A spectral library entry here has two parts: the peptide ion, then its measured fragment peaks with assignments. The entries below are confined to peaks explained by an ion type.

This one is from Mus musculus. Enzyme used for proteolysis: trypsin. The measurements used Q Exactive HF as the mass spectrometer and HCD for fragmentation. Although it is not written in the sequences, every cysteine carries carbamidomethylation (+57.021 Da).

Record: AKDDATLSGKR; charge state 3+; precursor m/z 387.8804
112.0873 6 immonium R-NH3
157.1085 5 y1-H2O
158.0926 13 y1-NH3
175.1192 100 y1
183.1131 7 b2-NH3
200.1394 9 b2
224.1387 5 y4++
240.1343 6 internal-LSG-H2O
258.1448 6 internal-LSG
302.0984 7 internal-DDA
303.2137 12 y2
360.2357 15 y3
430.2413 8 y4-NH3
447.2679 64 y4
560.3519 21 y5
661.4001 9 y6
Confidence in the match: 98%

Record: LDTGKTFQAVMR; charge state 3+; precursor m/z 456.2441
120.0811 83 immonium F
158.0926 20 y1-NH3
175.1192 80 y1
201.1237 69 a2
229.1185 33 b2
287.1715 18 internal-TGK
289.1330 21 y2-NH3
306.1595 19 y2
405.2284 19 y3
476.2657 49 y4
587.2970 12 y5-NH3
604.3242 38 y5
751.3930 64 y6
834.4303 13 y7-H2O
852.4410 100 y7
Confidence in the match: 99%